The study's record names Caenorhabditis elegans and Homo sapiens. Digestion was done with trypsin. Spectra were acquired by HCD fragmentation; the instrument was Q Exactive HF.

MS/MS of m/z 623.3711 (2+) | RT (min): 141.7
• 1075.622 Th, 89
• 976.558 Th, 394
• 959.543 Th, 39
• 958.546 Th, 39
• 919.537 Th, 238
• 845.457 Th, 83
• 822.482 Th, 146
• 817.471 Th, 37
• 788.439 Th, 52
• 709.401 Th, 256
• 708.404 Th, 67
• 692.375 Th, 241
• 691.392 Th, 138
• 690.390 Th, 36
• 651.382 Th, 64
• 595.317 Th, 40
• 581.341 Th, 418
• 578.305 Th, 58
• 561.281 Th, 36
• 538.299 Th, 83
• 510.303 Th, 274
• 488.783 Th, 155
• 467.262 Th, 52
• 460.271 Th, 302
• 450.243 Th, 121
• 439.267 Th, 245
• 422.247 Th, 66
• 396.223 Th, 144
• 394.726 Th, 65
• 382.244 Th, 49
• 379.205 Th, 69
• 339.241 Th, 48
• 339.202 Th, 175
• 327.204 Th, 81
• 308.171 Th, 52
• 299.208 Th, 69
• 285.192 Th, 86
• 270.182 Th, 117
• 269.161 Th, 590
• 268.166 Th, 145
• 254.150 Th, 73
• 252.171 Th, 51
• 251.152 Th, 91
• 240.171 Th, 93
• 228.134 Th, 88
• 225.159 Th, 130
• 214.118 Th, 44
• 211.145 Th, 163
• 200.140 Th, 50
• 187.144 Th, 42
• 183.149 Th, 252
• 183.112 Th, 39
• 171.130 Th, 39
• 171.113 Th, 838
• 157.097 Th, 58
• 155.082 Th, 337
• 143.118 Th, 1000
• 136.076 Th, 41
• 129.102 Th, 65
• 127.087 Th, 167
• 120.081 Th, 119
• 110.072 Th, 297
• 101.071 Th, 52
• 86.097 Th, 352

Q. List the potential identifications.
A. GIVGPLQAAGLHL, 99%

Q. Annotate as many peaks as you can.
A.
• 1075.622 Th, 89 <y11>
• 976.558 Th, 394 <y10>
• 959.543 Th, 39 <unknown>
• 958.546 Th, 39 <unknown>
• 919.537 Th, 238 <y9>
• 845.457 Th, 83 <unknown>
• 822.482 Th, 146 <y8>
• 817.471 Th, 37 <unknown>
• 788.439 Th, 52 <unknown>
• 709.401 Th, 256 <y7>
• 708.404 Th, 67 <unknown>
• 692.375 Th, 241 <y7-NH3>
• 691.392 Th, 138 <unknown>
• 690.390 Th, 36 <unknown>
• 651.382 Th, 64 <unknown>
• 595.317 Th, 40 <unknown>
• 581.341 Th, 418 <y6>
• 578.305 Th, 58 <unknown>
• 561.281 Th, 36 <unknown>
• 538.299 Th, 83 <int PLQAAG>
• 510.303 Th, 274 <y5>
• 488.783 Th, 155 <y10^2>
• 467.262 Th, 52 <unknown>
• 460.271 Th, 302 <y9^2>
• 450.243 Th, 121 <unknown>
• 439.267 Th, 245 <y4>
• 422.247 Th, 66 <unknown>
• 396.223 Th, 144 <int GPLQ>
• 394.726 Th, 65 <unknown>
• 382.244 Th, 49 <y3>
• 379.205 Th, 69 <unknown>
• 339.241 Th, 48 <unknown>
• 339.202 Th, 175 <int PLQ>
• 327.204 Th, 81 <b4>
• 308.171 Th, 52 <int GLH>
• 299.208 Th, 69 <a4>
• 285.192 Th, 86 <unknown>
• 270.182 Th, 117 <b3>
• 269.161 Th, 590 <y2>
• 268.166 Th, 145 <int GPL>
• 254.150 Th, 73 <int VGP>
• 252.171 Th, 51 <b3-H2O>
• 251.152 Th, 91 <y2-H2O>
• 240.171 Th, 93 <unknown>
• 228.134 Th, 88 <unknown>
• 225.159 Th, 130 <unknown>
• 214.118 Th, 44 <unknown>
• 211.145 Th, 163 <int PL>
• 200.140 Th, 50 <unknown>
• 187.144 Th, 42 <unknown>
• 183.149 Th, 252 <int PL-CO>
• 183.112 Th, 39 <unknown>
• 171.130 Th, 39 <unknown>
• 171.113 Th, 838 <b2>
• 157.097 Th, 58 <int VG>
• 155.082 Th, 337 <int GP>
• 143.118 Th, 1000 <a2>
• 136.076 Th, 41 <unknown>
• 129.102 Th, 65 <int VG-CO>
• 127.087 Th, 167 <int GP-CO>
• 120.081 Th, 119 <unknown>
• 110.072 Th, 297 <Imm-H>
• 101.071 Th, 52 <Imm-Q>
• 86.097 Th, 352 <Imm-L/I>

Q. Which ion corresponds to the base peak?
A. m/z 143.118 is labelled a2, which refers to the first 2 residues (GI), charge 1+, minus CO.

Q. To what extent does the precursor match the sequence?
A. The deviation from the calculated m/z of 623.3693 is +2.8 ppm.